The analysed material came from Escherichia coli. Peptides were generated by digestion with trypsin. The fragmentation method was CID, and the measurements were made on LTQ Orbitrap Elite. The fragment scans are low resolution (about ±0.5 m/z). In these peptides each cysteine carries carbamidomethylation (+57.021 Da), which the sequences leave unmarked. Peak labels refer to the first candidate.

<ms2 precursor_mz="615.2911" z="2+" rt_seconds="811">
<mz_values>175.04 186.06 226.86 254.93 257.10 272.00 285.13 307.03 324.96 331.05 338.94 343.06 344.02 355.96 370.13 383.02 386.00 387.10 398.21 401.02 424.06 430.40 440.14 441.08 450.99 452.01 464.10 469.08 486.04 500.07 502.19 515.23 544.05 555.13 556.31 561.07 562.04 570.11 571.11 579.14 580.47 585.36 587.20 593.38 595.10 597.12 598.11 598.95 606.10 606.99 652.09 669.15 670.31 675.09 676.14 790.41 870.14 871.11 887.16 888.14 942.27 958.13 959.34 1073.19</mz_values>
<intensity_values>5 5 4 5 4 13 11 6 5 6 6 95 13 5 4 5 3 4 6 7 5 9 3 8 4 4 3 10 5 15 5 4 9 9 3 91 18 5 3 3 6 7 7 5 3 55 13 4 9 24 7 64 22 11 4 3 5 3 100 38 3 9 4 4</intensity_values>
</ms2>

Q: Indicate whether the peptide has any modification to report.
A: No, there is none to report.

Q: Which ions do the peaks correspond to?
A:
ion	m/z
y1	175.04
y2	272.00
y3	343.06
y5	555.13
y6	669.15
y9	942.27
b5	561.07
b6	675.09
b8	887.16
b9	958.13
y2-NH3	254.93
y3-H2O	324.96
y4-H2O	440.14
y4-NH3	441.08
y6-NH3	652.09
b5-NH3	544.05
b8-NH3	870.14
precursor-H2O++	606.10
y5 13C	556.31
b5 13C	562.04
y6 13C	670.31
b6 13C	676.14
b8-NH3 13C	871.11
b8 13C	888.14

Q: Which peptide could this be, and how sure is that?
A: RMTGDNPDAPR, probability 99%

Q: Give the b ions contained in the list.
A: b5, b6, b8 and b9.

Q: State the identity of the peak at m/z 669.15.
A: m/z: 669.15 | Ion: y6 | Description: the last 6 residues (NPDAPR), charge 1+

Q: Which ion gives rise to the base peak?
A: The annotation at m/z 887.16 is b8, which stands for the first 8 residues (RMTGDNPD), charge 1+.